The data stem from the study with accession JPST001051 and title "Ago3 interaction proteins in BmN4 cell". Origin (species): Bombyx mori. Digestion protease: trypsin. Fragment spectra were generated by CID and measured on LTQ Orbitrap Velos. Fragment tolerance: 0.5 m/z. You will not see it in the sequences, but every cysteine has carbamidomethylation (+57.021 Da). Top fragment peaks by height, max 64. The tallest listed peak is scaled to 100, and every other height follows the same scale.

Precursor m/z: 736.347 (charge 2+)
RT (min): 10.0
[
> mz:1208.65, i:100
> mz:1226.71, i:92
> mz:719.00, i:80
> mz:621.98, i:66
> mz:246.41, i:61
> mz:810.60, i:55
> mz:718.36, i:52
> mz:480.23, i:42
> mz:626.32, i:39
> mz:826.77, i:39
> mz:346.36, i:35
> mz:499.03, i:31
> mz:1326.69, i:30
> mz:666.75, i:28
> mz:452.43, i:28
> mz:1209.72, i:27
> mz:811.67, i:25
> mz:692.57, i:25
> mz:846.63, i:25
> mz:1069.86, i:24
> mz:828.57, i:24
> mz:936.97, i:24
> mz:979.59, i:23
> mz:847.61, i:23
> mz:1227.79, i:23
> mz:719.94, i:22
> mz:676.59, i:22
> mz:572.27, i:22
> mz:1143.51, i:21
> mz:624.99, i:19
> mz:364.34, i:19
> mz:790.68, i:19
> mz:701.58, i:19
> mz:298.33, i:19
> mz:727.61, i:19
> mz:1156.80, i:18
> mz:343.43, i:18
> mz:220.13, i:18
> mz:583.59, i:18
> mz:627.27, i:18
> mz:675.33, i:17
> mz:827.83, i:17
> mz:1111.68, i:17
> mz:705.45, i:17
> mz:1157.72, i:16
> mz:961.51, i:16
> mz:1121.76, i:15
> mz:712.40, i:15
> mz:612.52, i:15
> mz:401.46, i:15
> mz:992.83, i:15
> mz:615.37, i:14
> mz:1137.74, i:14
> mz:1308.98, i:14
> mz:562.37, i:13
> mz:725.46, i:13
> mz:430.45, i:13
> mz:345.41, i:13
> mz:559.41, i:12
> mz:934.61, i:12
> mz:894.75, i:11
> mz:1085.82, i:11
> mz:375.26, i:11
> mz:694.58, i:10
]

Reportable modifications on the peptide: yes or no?
No, there is none to report.

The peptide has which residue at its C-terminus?
Lysine (K).

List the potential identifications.
#1 EWSDQTVQHDVK | almost certain, 98%

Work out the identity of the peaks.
{"y2": 246.41, "b2-18": 298.33, "y3-18": 343.43, "a3": 375.26, "y5": 626.32, "y5 M+1": 627.27, "y6": 725.46, "p-18^2+": 727.61, "y7": 826.77, "y7 M+1": 827.83, "b7-18": 828.57, "b7": 846.63, "y9": 1069.86, "b9": 1111.68, "y10": 1156.80, "y10 M+1": 1157.72, "b10-18": 1208.65, "b10": 1226.71, "b10 M+1": 1227.79}

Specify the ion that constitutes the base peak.
At m/z 1208.65: b10-18, corresponding to the first 10 residues (EWSDQTVQHD), charge 1+ after loss of water.

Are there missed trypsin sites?
Zero missed sites.

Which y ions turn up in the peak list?
y2, y5, y6, y7, y9 and y10.

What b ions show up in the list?
b7, b9 and b10.